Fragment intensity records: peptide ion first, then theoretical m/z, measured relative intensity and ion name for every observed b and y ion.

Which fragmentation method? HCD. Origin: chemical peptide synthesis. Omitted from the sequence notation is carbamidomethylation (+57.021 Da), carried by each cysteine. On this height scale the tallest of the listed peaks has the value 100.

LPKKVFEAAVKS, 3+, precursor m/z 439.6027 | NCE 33
[106.050,41%] <y1>
[202.629,2%] <y4++>
[211.144,17%] <b2>
[234.145,100%] <y2>
[238.147,4%] <y5++>
[283.705,2%] <b5++>
[333.213,26%] <y3>
[339.239,5%] <b3>
[357.239,1%] <b6++>
[404.250,25%] <y4>
[421.760,2%] <b7++>
[457.279,12%] <b8++>
[467.334,4%] <b4>
[475.287,37%] <y5>
[489.785,11%] <y9++>
[492.797,23%] <b9++>
[542.332,6%] <b10++>
[553.832,27%] <y10++>
[566.402,4%] <b5>
[602.358,59%] <y11++>
[604.330,17%] <y6>
[713.471,2%] <b6>
[751.398,16%] <y7>
[842.513,3%] <b7>
[850.467,18%] <y8>
[913.551,3%] <b8>
[978.562,21%] <y9>
[984.588,15%] <b9>
[1083.656,2%] <b10>
[1106.657,2%] <y10>

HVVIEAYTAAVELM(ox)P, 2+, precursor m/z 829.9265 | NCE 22
[116.071,16%] <y1>
[237.135,8%] <b2>
[263.106,51%] <y2>
[376.190,11%] <y3>
[505.233,19%] <y4>
[528.280,22%] <b10++>
[577.814,51%] <b11++>
[642.335,100%] <b12++>
[649.367,9%] <b6>
[698.877,82%] <b13++>
[772.395,49%] <b14++>
[812.430,13%] <b7>
[913.478,10%] <b8>
[984.515,16%] <b9>
[1055.552,25%] <b10>
[1154.620,47%] <b11>
[1283.663,25%] <b12>
[1396.747,19%] <b13>

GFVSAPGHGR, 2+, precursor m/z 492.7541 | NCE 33
[175.119,6%] <y1>
[205.097,48%] <b2>
[232.140,4%] <y2>
[262.140,34%] <y5++>
[297.659,9%] <y6++>
[304.166,11%] <b3>
[341.175,6%] <y7++>
[369.199,3%] <y3>
[390.709,6%] <y8++>
[391.198,6%] <b4>
[426.221,8%] <y4>
[523.274,100%] <y5>
[594.311,22%] <y6>
[681.343,76%] <y7>
[780.411,18%] <y8>

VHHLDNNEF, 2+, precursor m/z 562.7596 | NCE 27
[166.086,43%] <y1>
[237.135,17%] <b2>
[295.129,4%] <y2>
[358.677,9%] <b6++>
[374.194,19%] <b3>
[415.699,79%] <b7++>
[480.220,100%] <b8++>
[487.278,12%] <b4>
[602.305,15%] <b5>
[716.347,20%] <b6>
[830.390,51%] <b7>
[888.385,4%] <y7>
[959.433,39%] <b8>
[1025.443,1%] <y8>

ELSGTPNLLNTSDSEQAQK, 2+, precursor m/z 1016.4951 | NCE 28
[147.113,5%] <y1>
[243.134,6%] <b2>
[275.171,6%] <y2>
[346.208,11%] <y3>
[387.187,4%] <b4>
[474.267,7%] <y4>
[488.235,20%] <b5>
[603.310,3%] <y5>
[690.342,12%] <y6>
[699.331,3%] <b7>
[772.881,100%] <y14++>
[805.369,9%] <y7>
[812.415,9%] <b8>
[823.405,11%] <y15++>
[851.916,7%] <y16++>
[892.401,19%] <y8>
[895.432,17%] <y17++>
[925.499,8%] <b9>
[951.974,3%] <y18++>
[993.448,28%] <y9>
[1039.542,3%] <b10>
[1107.491,63%] <y10>
[1140.589,1%] <b11>
[1220.575,39%] <y11>
[1333.659,12%] <y12>
[1447.702,4%] <y13>
[1544.755,51%] <y14>

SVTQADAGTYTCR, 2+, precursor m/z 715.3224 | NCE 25
[175.119,5%] <y1>
[187.108,48%] <b2>
[288.155,22%] <b3>
[335.150,12%] <y2>
[416.214,14%] <b4>
[436.197,26%] <y3>
[487.251,27%] <b5>
[571.748,18%] <y10++>
[599.261,29%] <y4>
[602.278,12%] <b6>
[622.272,84%] <y11++>
[671.806,1%] <y12++>
[673.315,10%] <b7>
[700.308,22%] <y5>
[730.337,3%] <b8>
[757.330,95%] <y6>
[828.367,56%] <y7>
[831.384,4%] <b9>
[943.394,100%] <y8>
[1014.431,99%] <y9>
[1142.490,23%] <y10>
[1243.537,24%] <y11>

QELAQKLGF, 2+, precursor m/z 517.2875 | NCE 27
[166.086,37%] <y1>
[223.108,44%] <y2>
[258.108,46%] <b2>
[296.676,1%] <y5++>
[332.195,11%] <y6++>
[336.192,10%] <y3>
[371.193,18%] <b3>
[388.737,29%] <y7++>
[406.237,2%] <b7++>
[434.748,10%] <b8++>
[442.230,9%] <b4>
[464.287,74%] <y4>
[570.288,4%] <b5>
[592.345,67%] <y5>
[663.382,100%] <y6>
[698.383,3%] <b6>
[776.466,63%] <y7>
[811.467,6%] <b7>
[868.489,4%] <b8>
[905.509,7%] <y8>

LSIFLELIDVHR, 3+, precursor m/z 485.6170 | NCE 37
[156.593,2%] <y2++>
[175.119,51%] <y1>
[201.123,52%] <b2>
[206.127,4%] <y3++>
[263.640,2%] <y4++>
[312.178,25%] <y2>
[314.207,4%] <b3>
[320.182,3%] <y5++>
[376.724,3%] <y6++>
[411.246,89%] <y3>
[441.246,2%] <y7++>
[461.276,6%] <b4>
[497.788,2%] <y8++>
[526.273,100%] <y4>
[639.357,77%] <y5>
[703.403,2%] <b6>
[752.441,74%] <y6>
[881.484,86%] <y7>
[994.568,43%] <y8>
[1141.636,18%] <y9>